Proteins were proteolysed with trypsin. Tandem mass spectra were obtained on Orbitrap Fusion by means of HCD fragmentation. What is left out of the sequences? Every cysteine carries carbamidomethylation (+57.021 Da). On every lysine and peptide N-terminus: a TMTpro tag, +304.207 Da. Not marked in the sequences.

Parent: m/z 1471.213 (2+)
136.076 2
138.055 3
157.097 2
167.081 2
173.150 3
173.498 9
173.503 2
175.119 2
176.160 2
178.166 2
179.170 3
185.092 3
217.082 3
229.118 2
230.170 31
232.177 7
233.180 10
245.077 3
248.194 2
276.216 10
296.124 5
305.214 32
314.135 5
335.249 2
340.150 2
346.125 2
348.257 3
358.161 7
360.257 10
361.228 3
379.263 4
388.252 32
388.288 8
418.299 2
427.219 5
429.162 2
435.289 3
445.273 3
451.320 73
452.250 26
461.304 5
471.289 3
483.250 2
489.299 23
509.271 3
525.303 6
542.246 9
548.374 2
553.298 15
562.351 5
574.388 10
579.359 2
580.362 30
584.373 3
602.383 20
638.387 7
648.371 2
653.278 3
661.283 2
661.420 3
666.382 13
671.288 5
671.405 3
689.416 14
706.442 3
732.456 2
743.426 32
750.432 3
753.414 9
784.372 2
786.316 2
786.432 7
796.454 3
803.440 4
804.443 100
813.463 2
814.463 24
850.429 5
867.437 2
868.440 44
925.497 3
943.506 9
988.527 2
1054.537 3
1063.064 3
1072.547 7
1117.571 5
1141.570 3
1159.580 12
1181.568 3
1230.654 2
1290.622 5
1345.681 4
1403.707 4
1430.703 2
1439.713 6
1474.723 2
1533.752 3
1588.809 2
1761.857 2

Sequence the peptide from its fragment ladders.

The precursor appears at m/z 1471.213 with charge 2+; its neutral mass is 2940.411 Da.

y ions: C-terminus first, starting mass water plus a proton (19.018):
y1 451.320: +432.302 = K(+304.21)
y2 580.362: +129.042 = E
y3 743.426: +163.064 = Y
y4 814.463: +71.037 = A
y5 943.506: +129.043 = E
y6 1072.547: +129.041 = E
y7 1159.580: +87.033 = S
y8 1290.622: +131.042 = M
y9 1403.707: +113.085 = L/I
The last y ion falls 1537.71 short of MH+, which corresponds to an unassigned stretch

Beginning at a proton (1.007), read the b ions from the N-terminus:
b1 452.250: +451.243 = M(+15.99) with the terminal +304.21
b2 553.298: +101.048 = T
b3 666.382: +113.084 = L/I
b4 753.414: +87.032 = S
b5 868.440: +115.026 = D
b? 1181.568: +313.128 = an unassigned stretch

From b 1181.568, y 1403.707 and the neutral mass: 357.15 = an unassigned stretch

These steps get as far as M[+15.9949]TLSD<gap 313.128><gap 357.15>LMSEEAYEK, leaving the gaps open. Each L may be isoleucine.

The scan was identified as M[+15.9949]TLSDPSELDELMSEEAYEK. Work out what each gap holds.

The gap of 313.128 is PSE, calculated 313.127.
The gap of 357.15 is LDE, calculated 357.154.
Its calculated mass is 2940.412 Da, and the precursor gives 2940.411.

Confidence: 99%
Peak assignments: 136.076 is imm. Y, 157.097 is PS-CO internal, 167.081 is PS-H2O internal, 185.092 is PS internal, 217.082 is SE internal, 229.118 is LD internal, 245.077 is DE internal, 296.124 is PSE-H2O internal, 305.214 is tag ion, 314.135 is PSE internal, 340.150 is ELD-H2O internal, 346.125 is SEE internal, 358.161 is ELD internal, 427.219 is PSEL internal, 429.162 is DPSE internal, 451.320 is y1, 452.250 is b1, 489.299 is b2-CH4SO, 525.303 is a2, 542.246 is PSELD internal, 553.298 is b2, 562.351 is y2-H2O, 580.362 is y2, 602.383 is b3-CH4SO, 638.387 is a3, 648.371 is b3-H2O, 666.382 is b3, 671.288 is PSELDE internal, 689.416 is b4-CH4SO, 743.426 is y3, 753.414 is b4, 796.454 is y4-H2O, 804.443 is b5-CH4SO, 814.463 is y4, 850.429 is b5-H2O, 868.440 is b5, 925.497 is y5-H2O, 943.506 is y5, 988.527 is b7-CH4SO, 1054.537 is y6-H2O, 1072.547 is y6, 1117.571 is b8-CH4SO, 1141.570 is y7-H2O, 1159.580 is y7, 1181.568 is b8, 1230.654 is b9-CH4SO, 1290.622 is y8, 1345.681 is b10-CH4SO, 1403.707 is y9, 1474.723 is b11-CH4SO